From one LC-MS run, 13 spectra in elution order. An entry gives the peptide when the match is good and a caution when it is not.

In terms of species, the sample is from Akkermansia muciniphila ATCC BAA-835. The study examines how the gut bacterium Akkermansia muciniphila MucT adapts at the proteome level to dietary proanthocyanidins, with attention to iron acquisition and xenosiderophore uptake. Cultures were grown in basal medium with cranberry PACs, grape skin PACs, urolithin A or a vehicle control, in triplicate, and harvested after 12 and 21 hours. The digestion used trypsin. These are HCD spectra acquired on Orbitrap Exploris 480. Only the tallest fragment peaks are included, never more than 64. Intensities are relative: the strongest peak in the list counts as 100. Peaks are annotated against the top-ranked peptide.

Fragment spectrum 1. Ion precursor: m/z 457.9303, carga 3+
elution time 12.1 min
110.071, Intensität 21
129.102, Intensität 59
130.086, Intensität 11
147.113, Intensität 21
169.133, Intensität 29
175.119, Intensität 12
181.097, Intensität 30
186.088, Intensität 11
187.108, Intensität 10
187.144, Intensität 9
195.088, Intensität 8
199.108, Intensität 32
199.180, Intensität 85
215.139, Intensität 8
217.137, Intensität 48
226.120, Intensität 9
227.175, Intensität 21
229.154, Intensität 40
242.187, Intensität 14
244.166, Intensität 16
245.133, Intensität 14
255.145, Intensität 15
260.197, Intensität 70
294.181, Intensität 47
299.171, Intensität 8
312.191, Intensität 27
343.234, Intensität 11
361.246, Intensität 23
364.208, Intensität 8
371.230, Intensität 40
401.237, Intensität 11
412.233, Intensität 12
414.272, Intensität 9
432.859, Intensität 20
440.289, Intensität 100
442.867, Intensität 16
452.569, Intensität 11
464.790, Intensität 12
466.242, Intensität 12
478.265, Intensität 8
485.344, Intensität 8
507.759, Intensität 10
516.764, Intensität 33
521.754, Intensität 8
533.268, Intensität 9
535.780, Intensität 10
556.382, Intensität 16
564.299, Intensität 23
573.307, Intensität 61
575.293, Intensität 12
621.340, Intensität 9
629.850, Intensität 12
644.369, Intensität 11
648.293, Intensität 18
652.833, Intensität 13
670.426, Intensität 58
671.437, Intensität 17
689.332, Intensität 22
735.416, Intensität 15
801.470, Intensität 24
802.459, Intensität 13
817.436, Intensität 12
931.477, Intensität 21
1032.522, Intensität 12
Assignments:
y1 147.11
y4 412.23
y5 575.29
y6 689.33
y7 817.44
y8 931.48
y8²⁺ 466.24
y9 1032.52
y9²⁺ 516.76
y10²⁺ 573.31
y11²⁺ 629.85
b2 227.18
y1-H2O 129.10
y1-NH3 130.09
y9-H2O²⁺ 507.76
y10-H2O²⁺ 564.30
y11-NH3²⁺ 621.34
a2 199.18
Imm-H 110.07
Best hit: LILTNKNYAGHK
Confidence: 99%
Lower-ranked matches: none in contention
Elemental formula: C62H102N18O17; Backbone bonds with an ion: 9 of 11; Measured neutral mass: 1370.769 Da

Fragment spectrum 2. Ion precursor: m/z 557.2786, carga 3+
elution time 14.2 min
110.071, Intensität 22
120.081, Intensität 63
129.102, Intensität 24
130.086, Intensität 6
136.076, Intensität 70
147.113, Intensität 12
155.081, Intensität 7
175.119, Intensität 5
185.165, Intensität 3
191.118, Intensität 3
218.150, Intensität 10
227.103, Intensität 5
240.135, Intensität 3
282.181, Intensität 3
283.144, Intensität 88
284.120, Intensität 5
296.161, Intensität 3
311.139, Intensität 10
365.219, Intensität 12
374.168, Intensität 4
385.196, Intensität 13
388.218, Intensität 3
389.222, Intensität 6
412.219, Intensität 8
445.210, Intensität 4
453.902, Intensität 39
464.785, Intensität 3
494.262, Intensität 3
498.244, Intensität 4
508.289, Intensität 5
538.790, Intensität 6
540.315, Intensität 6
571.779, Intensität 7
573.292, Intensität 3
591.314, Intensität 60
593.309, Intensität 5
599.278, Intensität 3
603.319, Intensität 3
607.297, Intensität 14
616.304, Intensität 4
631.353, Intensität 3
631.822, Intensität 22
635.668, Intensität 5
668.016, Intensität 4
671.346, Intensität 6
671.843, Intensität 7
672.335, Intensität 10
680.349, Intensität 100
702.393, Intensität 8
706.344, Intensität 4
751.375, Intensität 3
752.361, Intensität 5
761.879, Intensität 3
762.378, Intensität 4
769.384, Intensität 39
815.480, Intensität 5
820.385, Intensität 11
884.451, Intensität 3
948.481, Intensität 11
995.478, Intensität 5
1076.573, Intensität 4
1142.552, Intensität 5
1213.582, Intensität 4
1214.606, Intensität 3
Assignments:
y1 147.11
y2 218.15
y3 365.22
y4 494.26
y5 591.31
y5²⁺ 296.16
y6 706.34
y7 820.39
y8 948.48
y9 1076.57
y9²⁺ 538.79
y11²⁺ 631.82
y12²⁺ 680.35
y12³⁺ 453.90
y13²⁺ 761.88
b2 311.14
y1-H2O 129.10
y1-NH3 130.09
y12-H2O²⁺ 671.35
a2 283.14
PG internal 155.08
PE internal 227.10
PEF internal 374.17
PGEK internal 412.22
PEFA internal 445.21
PGEKK internal 540.32
Imm-F 120.08
Imm-Y 136.08
y12-H2O²⁺ M+1 671.84
y13²⁺ M+1 762.38
Best hit: FYPGEKKNDPEFAK
Confidence: 99%
Lower-ranked matches: none in contention
Elemental formula: C78H112N18O23; Backbone bonds with an ion: 12 of 13; Measured neutral mass: 1668.814 Da

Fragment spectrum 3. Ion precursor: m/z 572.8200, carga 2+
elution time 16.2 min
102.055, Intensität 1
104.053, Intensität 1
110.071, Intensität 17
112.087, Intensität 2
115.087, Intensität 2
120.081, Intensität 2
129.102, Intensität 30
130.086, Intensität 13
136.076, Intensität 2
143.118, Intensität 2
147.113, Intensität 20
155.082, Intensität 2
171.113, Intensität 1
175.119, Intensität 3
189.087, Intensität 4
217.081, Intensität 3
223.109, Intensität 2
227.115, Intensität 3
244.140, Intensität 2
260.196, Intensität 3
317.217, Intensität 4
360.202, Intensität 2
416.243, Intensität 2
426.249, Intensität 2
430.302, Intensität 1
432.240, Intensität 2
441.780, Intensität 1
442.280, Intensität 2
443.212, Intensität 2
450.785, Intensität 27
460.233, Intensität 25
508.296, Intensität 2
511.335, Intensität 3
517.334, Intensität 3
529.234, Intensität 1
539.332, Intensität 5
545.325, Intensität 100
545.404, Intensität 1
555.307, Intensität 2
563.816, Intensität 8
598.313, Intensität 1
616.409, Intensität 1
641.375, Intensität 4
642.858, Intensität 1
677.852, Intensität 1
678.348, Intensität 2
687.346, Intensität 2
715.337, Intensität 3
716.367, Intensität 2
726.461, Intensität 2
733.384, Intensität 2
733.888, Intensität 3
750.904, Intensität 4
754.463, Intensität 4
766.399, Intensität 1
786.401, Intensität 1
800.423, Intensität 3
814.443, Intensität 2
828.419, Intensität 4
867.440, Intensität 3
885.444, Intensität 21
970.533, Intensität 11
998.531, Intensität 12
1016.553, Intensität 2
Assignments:
y1 147.11
y2 260.20
y3 317.22
y4 430.30
y5 517.33
y6 616.41
y8²⁺ 450.79
y9²⁺ 508.30
b4 529.23
b6 715.34
b7 828.42
b8 885.44
b9 998.53
y1-H2O 129.10
y1-NH3 130.09
y8-H2O²⁺ 441.78
b8-H2O 867.44
a1 102.06
a2 217.08
a6 687.35
a7 800.42
a9 970.53
prec-H2O²⁺ 563.82
Imm-R-NH3 112.09
Best hit: EDQRVSLGIK
Confidence: 99%
Lower-ranked matches: none in contention
Elemental formula: C48H85N15O17; Backbone bonds with an ion: 8 of 9; Measured neutral mass: 1143.625 Da

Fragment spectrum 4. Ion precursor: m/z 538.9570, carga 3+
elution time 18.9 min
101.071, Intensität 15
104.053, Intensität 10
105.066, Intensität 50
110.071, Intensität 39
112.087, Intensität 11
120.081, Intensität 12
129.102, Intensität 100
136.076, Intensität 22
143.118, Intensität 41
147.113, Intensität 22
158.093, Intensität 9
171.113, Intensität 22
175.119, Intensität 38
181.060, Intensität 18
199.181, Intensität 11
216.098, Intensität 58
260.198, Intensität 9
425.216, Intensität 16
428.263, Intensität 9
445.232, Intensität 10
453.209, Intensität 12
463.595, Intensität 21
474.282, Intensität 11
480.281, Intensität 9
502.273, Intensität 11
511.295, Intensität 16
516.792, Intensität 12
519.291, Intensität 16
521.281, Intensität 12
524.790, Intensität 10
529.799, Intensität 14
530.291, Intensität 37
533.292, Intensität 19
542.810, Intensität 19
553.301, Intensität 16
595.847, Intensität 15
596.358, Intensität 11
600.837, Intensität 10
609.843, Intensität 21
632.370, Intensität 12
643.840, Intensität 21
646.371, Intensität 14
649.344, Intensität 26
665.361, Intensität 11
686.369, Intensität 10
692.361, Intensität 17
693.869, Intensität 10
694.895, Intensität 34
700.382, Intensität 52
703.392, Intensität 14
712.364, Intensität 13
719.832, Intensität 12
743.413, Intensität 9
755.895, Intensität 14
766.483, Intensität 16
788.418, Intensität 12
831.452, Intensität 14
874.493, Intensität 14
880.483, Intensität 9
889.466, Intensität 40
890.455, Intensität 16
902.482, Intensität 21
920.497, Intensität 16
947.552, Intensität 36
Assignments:
y4 480.28
y8 947.55
y8²⁺ 474.28
y9²⁺ 542.81
y11²⁺ 643.84
y12²⁺ 700.38
b2 216.10
y13-NH3²⁺ 755.90
LSDH internal 453.21
Imm-Q 101.07
Imm-H 110.07
Imm-Y 136.08
Best hit: SQLSDHPEKLKGIY
Confidence: 90%
Lower-ranked matches: none in contention
Elemental formula: C72H115N19O23; Backbone bonds with an ion: 5 of 13; Measured neutral mass: 1613.849 Da

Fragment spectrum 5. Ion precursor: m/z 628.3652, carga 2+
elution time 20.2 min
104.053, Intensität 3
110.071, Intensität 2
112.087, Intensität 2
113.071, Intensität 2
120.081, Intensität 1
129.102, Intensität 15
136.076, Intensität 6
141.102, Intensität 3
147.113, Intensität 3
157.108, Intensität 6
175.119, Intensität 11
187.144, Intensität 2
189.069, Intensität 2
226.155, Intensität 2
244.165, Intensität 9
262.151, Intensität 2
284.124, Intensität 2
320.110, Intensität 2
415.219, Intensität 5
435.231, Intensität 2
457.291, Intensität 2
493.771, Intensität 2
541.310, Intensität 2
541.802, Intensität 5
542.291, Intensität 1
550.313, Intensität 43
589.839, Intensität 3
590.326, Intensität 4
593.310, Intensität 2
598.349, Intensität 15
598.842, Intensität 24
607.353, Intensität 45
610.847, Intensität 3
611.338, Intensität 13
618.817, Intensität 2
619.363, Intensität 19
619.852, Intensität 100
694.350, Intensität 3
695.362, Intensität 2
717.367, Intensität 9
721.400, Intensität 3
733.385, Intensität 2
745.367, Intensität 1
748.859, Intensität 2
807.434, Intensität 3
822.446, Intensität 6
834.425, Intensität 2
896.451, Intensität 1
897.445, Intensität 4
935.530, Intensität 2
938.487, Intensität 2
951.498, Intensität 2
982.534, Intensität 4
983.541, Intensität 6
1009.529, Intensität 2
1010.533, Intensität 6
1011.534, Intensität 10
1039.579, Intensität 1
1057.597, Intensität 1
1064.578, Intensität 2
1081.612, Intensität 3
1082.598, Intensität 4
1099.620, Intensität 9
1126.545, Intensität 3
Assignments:
y1 175.12
y5 733.39
y8 1099.62
y8²⁺ 550.31
b8 1081.61
b8²⁺ 541.31
y1-H2O 157.11
y8-NH3 1082.60
y8-NH3²⁺ 541.80
b7-NH3 951.50
b8-NH3 1064.58
prec-H2O²⁺ 619.36
prec-NH3²⁺ 619.85
Imm-M 104.05
Imm-R-NH3 112.09
Best hit: RPLRQWMLR
Confidence: 75%
Lower-ranked matches: anything else - 25%
Measured neutral mass: 1254.716 Da
Likely interfering peptide: GMMLTTYPGRK (2+, m/z 627.82): y1 147.11, b2 189.07, b3 320.11, y4 457.29, y6 721.40, y7 822.45, y8 935.53

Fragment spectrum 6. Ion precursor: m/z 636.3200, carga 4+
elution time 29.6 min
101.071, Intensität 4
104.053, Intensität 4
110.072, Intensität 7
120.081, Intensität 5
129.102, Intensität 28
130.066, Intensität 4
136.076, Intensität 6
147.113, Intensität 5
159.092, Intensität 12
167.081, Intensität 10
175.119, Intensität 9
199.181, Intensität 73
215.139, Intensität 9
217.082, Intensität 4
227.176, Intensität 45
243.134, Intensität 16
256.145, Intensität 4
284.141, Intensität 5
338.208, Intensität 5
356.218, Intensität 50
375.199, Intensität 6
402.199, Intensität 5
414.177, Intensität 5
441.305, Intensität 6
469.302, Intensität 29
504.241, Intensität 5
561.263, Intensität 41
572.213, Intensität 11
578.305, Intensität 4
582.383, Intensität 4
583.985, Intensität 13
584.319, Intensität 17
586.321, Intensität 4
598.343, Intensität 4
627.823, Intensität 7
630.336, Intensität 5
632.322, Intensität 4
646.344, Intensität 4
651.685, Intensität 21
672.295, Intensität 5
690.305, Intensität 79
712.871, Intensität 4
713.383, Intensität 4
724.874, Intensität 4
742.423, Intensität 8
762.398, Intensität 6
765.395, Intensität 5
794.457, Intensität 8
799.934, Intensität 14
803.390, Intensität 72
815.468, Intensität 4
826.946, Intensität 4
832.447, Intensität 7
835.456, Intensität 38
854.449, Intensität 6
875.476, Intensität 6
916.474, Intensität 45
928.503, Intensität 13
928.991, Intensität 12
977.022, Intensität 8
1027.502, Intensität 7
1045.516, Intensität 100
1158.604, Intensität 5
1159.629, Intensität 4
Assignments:
y1 147.11
y5 584.32
y7 794.46
y12²⁺ 742.42
y13²⁺ 799.93
y14²⁺ 835.46
y15²⁺ 928.50
y16²⁺ 977.02
y16³⁺ 651.69
y1-H2O 129.10
y14-NH3²⁺ 826.95
b5-H2O 572.21
a1 101.07
Imm-M 104.05
Imm-H 110.07
Imm-Y 136.08
Imm-W 159.09
Best hit: QMTDNPWADIERKYPINSHVK
Confidence: 90%
Lower-ranked matches: none in contention
Elemental formula: C112H172N32O34S; Backbone bonds with an ion: 8 of 20; Measured neutral mass: 2541.251 Da
Likely interfering peptide: LIELIEGEAER (2+, m/z 636.35): y1 175.12, b2 227.18, b3 356.22, y3 375.20, b4 469.30, y4 504.24, y5 561.26, y6 690.31, y7 803.39, y8 916.47, y9 1045.52, y10 1158.60

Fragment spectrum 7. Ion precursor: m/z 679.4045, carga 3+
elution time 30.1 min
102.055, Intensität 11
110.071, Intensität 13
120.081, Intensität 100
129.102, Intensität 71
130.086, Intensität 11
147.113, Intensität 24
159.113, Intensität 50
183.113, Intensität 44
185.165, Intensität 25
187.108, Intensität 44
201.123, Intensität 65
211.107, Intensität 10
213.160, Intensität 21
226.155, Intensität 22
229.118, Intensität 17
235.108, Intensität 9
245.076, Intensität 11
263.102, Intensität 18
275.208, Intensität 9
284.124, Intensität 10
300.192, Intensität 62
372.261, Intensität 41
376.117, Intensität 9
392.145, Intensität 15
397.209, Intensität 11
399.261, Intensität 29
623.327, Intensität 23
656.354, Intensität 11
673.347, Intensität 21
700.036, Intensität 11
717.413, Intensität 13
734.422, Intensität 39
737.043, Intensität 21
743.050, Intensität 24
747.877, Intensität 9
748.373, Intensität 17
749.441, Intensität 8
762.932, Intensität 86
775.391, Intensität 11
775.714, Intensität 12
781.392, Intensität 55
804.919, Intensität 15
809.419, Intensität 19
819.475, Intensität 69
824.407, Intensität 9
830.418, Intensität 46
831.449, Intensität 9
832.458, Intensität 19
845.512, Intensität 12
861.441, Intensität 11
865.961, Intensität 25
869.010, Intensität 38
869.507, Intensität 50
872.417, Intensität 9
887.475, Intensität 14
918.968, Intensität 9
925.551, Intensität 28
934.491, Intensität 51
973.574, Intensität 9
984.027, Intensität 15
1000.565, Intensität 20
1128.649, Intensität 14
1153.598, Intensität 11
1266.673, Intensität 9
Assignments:
y1 147.11
y2 275.21
y3 372.26
y8 887.48
y9 1000.57
y10 1128.65
y13²⁺ 734.42
y14²⁺ 762.93
y15²⁺ 819.48
y16²⁺ 869.01
y17²⁺ 925.55
b2 187.11
b3 300.19
b4 399.26
y1-H2O 129.10
y1-NH3 130.09
a2 159.11
GPE internal 284.12
IGPE internal 397.21
Imm-E 102.06
y16²⁺ M+1 869.51
Best hit: SVIVIGPELKLNQCGLPKK
Confidence: 99%
Lower-ranked matches: none in contention
Elemental formula: C92H162N24O25S; Backbone bonds with an ion: 11 of 18; Measured neutral mass: 2035.192 Da

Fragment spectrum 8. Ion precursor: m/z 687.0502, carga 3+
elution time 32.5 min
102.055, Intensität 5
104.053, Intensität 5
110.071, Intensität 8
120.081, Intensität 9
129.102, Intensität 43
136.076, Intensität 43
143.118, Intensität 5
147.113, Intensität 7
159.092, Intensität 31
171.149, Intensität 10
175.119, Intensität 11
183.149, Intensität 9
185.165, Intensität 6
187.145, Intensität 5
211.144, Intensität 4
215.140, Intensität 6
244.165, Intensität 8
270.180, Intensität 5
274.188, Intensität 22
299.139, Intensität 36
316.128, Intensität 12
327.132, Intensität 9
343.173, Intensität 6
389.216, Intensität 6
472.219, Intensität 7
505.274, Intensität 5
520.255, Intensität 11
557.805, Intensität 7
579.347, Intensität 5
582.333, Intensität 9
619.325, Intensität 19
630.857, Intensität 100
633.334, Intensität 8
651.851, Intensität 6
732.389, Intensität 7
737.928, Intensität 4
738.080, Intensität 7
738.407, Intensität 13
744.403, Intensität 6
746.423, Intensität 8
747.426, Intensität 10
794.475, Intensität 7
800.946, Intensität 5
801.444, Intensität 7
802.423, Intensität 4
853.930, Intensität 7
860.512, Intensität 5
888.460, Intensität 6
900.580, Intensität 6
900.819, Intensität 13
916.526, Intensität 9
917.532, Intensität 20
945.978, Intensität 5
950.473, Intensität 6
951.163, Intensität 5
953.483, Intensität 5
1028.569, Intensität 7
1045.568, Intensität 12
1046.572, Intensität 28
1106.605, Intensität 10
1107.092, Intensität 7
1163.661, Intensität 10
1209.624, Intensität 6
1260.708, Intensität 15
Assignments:
y1 147.11
y11 1163.66
y11²⁺ 582.33
y12 1260.71
y12²⁺ 630.86
y14²⁺ 737.93
y15²⁺ 794.48
b3 343.17
b4 472.22
a2 129.10
Imm-E 102.06
Imm-H 110.07
Imm-W 159.09
Best hit: GVWEITLPPDALAHGQKVK
Confidence: 90%
Lower-ranked matches: none in contention
Elemental formula: C95H151N25O26; Backbone bonds with an ion: 6 of 18; Measured neutral mass: 2058.129 Da

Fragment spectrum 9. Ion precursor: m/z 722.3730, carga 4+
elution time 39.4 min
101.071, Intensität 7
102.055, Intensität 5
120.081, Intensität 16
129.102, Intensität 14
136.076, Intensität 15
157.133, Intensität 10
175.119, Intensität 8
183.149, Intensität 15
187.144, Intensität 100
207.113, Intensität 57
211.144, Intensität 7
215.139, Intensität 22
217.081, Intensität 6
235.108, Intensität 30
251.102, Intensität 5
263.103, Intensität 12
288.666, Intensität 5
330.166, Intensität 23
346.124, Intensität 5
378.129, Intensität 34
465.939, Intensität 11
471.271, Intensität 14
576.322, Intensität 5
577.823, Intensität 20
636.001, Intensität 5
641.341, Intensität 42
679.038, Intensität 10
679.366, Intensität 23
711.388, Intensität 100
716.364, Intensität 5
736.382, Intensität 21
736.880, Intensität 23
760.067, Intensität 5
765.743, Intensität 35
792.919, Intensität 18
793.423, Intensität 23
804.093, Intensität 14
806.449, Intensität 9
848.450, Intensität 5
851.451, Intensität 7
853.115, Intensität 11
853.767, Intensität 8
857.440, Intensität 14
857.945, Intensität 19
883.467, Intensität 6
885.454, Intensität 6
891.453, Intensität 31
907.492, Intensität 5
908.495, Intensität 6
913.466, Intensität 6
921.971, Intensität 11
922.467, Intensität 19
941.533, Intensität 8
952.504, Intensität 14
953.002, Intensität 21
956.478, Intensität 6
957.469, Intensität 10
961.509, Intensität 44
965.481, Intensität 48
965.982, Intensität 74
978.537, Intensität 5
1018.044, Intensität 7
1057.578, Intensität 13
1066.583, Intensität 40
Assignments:
y1 175.12
y5 576.32
y5²⁺ 288.67
y10²⁺ 577.82
y17²⁺ 961.51
y17³⁺ 641.34
y18²⁺ 1018.04
y18³⁺ 679.04
y19²⁺ 1066.58
y19³⁺ 711.39
y20³⁺ 765.74
y21³⁺ 804.09
y22³⁺ 853.12
y23³⁺ 891.45
b2 215.14
b3 330.17
y8-H2O 883.47
y17-H2O²⁺ 952.50
y17-NH3²⁺ 953.00
y19-H2O²⁺ 1057.58
a2 187.14
PL-CO internal 183.15
PL internal 211.14
DF-CO internal 235.11
DF internal 263.10
DFD internal 378.13
PLPEEL internal 679.37
Imm-E 102.06
Imm-F 120.08
Imm-Y 136.08
Best hit: TIDFDYPLPEELIADRPLPDRSASR
Confidence: 90%
Lower-ranked matches: none in contention
Elemental formula: C128H200N34O42; Backbone bonds with an ion: 10 of 24; Measured neutral mass: 2885.463 Da

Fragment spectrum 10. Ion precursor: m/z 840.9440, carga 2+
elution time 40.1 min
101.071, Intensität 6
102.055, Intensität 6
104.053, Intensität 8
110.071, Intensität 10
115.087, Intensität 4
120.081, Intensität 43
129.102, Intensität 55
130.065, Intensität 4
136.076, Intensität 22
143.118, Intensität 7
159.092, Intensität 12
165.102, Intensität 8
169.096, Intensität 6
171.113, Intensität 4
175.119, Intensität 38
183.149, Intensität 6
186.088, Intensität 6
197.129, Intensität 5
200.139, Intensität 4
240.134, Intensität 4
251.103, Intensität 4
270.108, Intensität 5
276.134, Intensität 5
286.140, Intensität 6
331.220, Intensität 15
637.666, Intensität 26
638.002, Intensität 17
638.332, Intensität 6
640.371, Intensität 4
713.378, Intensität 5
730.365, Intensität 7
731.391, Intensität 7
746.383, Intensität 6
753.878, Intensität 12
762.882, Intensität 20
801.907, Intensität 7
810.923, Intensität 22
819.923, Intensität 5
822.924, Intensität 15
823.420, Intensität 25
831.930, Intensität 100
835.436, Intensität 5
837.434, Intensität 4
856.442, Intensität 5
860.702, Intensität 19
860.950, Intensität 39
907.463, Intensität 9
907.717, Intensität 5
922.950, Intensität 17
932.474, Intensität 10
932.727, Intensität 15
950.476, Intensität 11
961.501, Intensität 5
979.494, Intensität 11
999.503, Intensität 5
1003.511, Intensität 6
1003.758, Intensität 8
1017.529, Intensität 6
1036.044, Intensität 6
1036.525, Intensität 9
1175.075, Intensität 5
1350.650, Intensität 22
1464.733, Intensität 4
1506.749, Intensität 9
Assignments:
y1 175.12
y2 331.22
y5 731.39
b8 950.48
b11 1350.65
b12 1506.75
b12²⁺ 753.88
y5-H2O 713.38
prec-H2O²⁺ 831.93
Imm-E 102.06
Imm-F 120.08
Imm-W 159.09
Best hit: AFFEAIRDWVDRR
Confidence: 80%
Lower-ranked matches: anything else - 20%
Measured neutral mass: 1679.873 Da

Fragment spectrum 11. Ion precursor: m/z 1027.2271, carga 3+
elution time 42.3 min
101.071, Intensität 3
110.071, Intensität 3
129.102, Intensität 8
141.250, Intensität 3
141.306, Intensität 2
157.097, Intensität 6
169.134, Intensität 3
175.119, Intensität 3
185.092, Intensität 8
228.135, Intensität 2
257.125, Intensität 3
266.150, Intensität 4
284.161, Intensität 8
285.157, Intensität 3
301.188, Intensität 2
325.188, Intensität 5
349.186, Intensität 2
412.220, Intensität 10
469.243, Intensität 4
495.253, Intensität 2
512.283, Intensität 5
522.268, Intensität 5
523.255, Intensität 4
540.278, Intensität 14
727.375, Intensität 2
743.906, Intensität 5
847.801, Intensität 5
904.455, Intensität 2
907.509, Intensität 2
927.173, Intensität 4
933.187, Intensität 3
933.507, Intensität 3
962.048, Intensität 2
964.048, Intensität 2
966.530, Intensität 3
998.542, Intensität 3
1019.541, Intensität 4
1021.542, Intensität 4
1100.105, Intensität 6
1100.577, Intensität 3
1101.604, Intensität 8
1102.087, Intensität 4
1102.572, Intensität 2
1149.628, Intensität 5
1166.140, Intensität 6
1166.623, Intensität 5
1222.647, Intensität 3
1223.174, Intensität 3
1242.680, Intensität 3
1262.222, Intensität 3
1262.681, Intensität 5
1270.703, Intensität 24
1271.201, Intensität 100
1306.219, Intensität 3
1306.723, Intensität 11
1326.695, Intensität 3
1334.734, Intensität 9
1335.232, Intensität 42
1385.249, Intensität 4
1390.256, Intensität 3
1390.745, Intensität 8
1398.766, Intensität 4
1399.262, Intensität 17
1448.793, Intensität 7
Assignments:
y1 175.12
y3 349.19
y10 1019.54
y14²⁺ 743.91
y23²⁺ 1270.70
y24²⁺ 1306.22
y25²⁺ 1334.73
y26²⁺ 1398.77
b2 185.09
b3 284.16
b4 412.22
b5 469.24
b6 540.28
y26-NH3²⁺ 1390.26
b3-H2O 266.15
b6-H2O 522.27
b6-NH3 523.26
a2 157.10
a6 512.28
prec-NH3³⁺ 1021.54
QGA internal 257.13
VQG internal 285.16
PVQ internal 325.19
Imm-Q 101.07
Best hit: SPVQGAPLEFQLNLVPVRDALKSAAESSR
Confidence: 90%
Lower-ranked matches: none in contention
Elemental formula: C135H223N39O43; Backbone bonds with an ion: 9 of 28; Measured neutral mass: 3078.659 Da

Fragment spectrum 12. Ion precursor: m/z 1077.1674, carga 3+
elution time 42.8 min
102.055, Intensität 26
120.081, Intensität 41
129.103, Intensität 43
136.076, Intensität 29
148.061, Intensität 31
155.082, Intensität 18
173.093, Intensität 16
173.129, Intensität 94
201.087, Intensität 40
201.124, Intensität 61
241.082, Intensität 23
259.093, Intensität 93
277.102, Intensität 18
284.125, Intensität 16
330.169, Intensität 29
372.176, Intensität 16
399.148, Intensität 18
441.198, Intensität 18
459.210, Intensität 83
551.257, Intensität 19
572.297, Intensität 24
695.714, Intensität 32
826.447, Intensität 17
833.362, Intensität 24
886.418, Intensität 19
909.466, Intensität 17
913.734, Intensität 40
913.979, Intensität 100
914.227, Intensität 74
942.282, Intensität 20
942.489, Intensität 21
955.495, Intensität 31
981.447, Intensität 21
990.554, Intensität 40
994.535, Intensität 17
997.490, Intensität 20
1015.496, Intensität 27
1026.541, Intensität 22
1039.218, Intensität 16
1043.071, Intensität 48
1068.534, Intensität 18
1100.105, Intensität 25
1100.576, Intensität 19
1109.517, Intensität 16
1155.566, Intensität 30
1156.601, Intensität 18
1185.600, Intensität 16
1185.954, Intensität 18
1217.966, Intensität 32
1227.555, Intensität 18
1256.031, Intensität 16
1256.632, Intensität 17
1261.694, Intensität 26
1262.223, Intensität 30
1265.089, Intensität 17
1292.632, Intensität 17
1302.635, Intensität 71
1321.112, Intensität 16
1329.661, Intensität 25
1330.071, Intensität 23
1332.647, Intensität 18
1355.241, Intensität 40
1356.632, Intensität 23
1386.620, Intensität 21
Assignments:
y1 148.06
y2 277.10
y8 833.36
y12 1302.64
y23²⁺ 1265.09
b2 201.12
b3 330.17
b4 459.21
b5 572.30
y2-H2O 259.09
y22-H2O²⁺ 1227.56
y24-NH3²⁺ 1321.11
b4-H2O 441.20
a2 173.13
LEE internal 372.18
Imm-E 102.06
Imm-F 120.08
Imm-Y 136.08
Best hit: SLEEIEGYFTTGKMPEDPKMIGEGIEAEE
Confidence: 90%
Lower-ranked matches: none in contention
Elemental formula: C140H217N31O52S2; Backbone bonds with an ion: 9 of 28; Measured neutral mass: 3228.480 Da

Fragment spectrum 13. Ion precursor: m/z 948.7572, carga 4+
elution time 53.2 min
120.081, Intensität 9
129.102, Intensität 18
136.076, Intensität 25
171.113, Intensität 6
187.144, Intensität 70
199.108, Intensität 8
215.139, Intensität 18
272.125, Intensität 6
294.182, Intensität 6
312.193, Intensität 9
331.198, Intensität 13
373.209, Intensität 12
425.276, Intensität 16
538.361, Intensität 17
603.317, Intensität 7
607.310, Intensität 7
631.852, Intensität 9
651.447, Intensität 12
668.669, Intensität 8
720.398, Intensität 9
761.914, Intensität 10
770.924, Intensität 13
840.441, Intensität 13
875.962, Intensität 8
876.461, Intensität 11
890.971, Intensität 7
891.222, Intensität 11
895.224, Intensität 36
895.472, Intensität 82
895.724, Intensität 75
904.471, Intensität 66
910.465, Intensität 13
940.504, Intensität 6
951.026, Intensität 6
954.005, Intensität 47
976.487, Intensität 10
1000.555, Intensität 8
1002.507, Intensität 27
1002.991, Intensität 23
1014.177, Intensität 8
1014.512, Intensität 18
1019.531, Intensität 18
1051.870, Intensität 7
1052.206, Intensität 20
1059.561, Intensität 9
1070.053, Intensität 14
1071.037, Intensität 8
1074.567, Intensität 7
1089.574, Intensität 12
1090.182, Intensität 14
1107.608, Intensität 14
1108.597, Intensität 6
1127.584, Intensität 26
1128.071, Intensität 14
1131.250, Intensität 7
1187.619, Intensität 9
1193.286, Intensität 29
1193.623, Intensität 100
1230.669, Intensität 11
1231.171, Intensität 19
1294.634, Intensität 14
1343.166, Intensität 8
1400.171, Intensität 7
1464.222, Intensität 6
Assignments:
y10²⁺ 631.85
y14²⁺ 840.44
y15²⁺ 875.96
y16²⁺ 904.47
y16³⁺ 603.32
y17²⁺ 954.01
y18²⁺ 1019.53
y19²⁺ 1070.05
y25²⁺ 1400.17
y26²⁺ 1464.22
y26³⁺ 976.49
y27³⁺ 1014.18
y28³⁺ 1051.87
y29³⁺ 1089.57
y32³⁺ 1193.29
y32⁴⁺ 895.22
b2 215.14
b3 312.19
y16-H2O²⁺ 895.47
b3-H2O 294.18
a2 187.14
IPTL internal 425.28
PTLLI internal 538.36
PTLLII internal 651.45
Imm-F 120.08
y15²⁺ M+1 876.46
y27³⁺ M+1 1014.51
y28³⁺ M+1 1052.21
y32³⁺ M+1 1193.62
Best hit: TIPTLLIIKDGEIMDTMVGASSKDAIMQRLRPFM
Confidence: 90%
Lower-ranked matches: none in contention
Elemental formula: C166H283N43O49S4; Backbone bonds with an ion: 14 of 33; Measured neutral mass: 3791.000 Da